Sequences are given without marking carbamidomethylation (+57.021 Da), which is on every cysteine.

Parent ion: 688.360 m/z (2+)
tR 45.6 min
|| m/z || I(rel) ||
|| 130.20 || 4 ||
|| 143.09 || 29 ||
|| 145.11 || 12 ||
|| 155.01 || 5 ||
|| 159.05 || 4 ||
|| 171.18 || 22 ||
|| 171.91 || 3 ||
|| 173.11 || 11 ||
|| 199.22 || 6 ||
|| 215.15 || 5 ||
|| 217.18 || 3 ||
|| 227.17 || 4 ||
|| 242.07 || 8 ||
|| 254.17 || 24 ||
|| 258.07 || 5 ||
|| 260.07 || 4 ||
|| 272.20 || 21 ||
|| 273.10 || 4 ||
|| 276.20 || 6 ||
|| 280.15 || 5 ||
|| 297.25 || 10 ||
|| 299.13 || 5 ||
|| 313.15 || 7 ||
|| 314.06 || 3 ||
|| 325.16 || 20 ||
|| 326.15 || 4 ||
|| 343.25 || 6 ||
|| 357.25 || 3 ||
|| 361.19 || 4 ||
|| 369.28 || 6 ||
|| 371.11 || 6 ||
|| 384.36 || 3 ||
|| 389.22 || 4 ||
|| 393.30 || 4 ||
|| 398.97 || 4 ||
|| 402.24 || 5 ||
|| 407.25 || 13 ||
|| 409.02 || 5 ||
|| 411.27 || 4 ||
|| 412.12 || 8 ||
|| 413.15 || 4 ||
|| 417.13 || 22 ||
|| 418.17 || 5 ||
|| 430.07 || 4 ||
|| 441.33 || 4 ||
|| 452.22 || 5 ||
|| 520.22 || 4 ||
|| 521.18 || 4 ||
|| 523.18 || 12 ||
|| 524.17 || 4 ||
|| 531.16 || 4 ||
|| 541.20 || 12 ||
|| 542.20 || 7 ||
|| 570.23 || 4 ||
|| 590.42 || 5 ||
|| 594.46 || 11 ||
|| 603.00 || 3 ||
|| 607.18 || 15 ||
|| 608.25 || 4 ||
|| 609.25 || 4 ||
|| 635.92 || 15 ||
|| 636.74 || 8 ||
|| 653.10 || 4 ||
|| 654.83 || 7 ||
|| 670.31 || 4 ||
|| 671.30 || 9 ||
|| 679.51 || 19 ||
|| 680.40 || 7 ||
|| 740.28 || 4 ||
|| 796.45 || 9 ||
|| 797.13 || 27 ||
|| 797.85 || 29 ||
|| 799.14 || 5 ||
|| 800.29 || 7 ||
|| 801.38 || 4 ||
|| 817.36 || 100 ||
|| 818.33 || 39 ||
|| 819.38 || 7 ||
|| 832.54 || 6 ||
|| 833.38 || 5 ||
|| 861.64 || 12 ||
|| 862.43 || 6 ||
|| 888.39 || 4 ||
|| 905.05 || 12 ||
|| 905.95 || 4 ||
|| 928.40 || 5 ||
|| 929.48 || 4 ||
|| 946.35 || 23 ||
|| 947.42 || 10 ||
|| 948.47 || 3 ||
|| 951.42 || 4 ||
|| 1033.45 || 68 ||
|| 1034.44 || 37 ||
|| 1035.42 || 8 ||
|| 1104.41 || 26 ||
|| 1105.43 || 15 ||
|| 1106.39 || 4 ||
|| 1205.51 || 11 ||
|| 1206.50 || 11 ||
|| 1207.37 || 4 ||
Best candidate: GLTASEPISIMEK
Confidence: high, 99%
Modifications: none
Explained intensity: 55%
Residues whose order the peaks leave open: G1-L2, P7-I8, E12-K13
Identified fragments: 143.09 (a2); 171.18 (b2); 254.17 (b3-H2O); 258.07 (y2-H2O); 272.20 (b3); 276.20 (y2); 325.16 (b4-H2O); 343.25 (b4); 402.24 (a5); 407.25 (y3); 412.12 (b5-H2O); 430.07 (b5); 520.22 (y4); 541.20 (b6-H2O); 594.46 (y11-H2O(2+)); 607.18 (y5); 608.25 (y5 13C); 679.51 (p-H2O(2+)); 817.36 (y7); 818.33 (y7 13C); 928.40 (y8-H2O); 946.35 (y8); 947.42 (y8 13C); 951.42 (b10-H2O); 1033.45 (y9); 1034.44 (y9 13C); 1104.41 (y10); 1105.43 (y10 13C); 1205.51 (y11)

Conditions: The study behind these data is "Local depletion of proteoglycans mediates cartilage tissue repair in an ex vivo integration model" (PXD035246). The specimen is from Sus scrofa domesticus. The sample: material: articular cartilage explant; medium: SILAC DMEM with 10% dialyzed FBS, heavy arginine and lysine. Enzymatic digestion was performed using trypsin. How were the spectra acquired? On Orbitrap Fusion Lumos, using HCD. Fragment masses are of low resolution, good to about 0.5 m/z.